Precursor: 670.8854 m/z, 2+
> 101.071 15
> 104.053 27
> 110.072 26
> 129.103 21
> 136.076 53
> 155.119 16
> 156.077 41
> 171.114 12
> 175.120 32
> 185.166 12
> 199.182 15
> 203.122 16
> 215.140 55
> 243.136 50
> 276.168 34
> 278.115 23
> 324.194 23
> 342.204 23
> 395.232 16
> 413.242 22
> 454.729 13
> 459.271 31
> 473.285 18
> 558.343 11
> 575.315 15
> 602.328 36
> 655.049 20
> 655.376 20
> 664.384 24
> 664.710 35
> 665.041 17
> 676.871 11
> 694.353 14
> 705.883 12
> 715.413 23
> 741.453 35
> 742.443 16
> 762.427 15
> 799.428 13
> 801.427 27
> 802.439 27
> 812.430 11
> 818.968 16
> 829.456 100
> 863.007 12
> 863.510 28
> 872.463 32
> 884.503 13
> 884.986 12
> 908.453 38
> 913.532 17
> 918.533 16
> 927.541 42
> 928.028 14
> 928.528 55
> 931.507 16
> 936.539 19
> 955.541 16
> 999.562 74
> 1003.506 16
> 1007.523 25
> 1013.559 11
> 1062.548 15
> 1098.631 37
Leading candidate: EIVAVNIEALNR
Certainty: 99%
Formula: C58H101N17O19
Theoretical neutral mass: 1339.7460 Da
Intensity explained: 36%
Bonds covered: 8 of 11
From protein: Large ribosomal subunit protein uL15 (rplO, A0A1M6G9G5)
Measured neutral mass: 1339.756 Da
What each peak is: {"y1": 175.120, "a2": 215.140, "b2": 243.136, "b3-18": 324.194, "b3": 342.204, "b4-18": 395.232, "b4": 413.242, "y4": 473.285, "y5": 602.328, "y6": 715.413, "y7-17": 812.430, "y7": 829.456, "y8": 928.528, "y9": 999.562, "y10": 1098.631}
Looks chimeric with: LSHQEVVDVMAENVGNLR, 3+, precursor 670.68. Ions: y4 459.271, b6 694.353, y7 801.427, y8 872.463, b8 908.453, y9 1003.506, b9 1007.523

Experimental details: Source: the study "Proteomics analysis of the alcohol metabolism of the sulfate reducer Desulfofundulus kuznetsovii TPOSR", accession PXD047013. Sample organism: Desulfofundulus sp. TPOSR. Sample conditions: strain: TPOSR (DSM 110707); genome: GCF_011393055.1; material: cells; treatment: lactate (20 mM) as electron donor; time: mid-exponential phase. The digesting enzyme was trypsin. MS2 spectra: HCD, acquired on Orbitrap Exploris 480.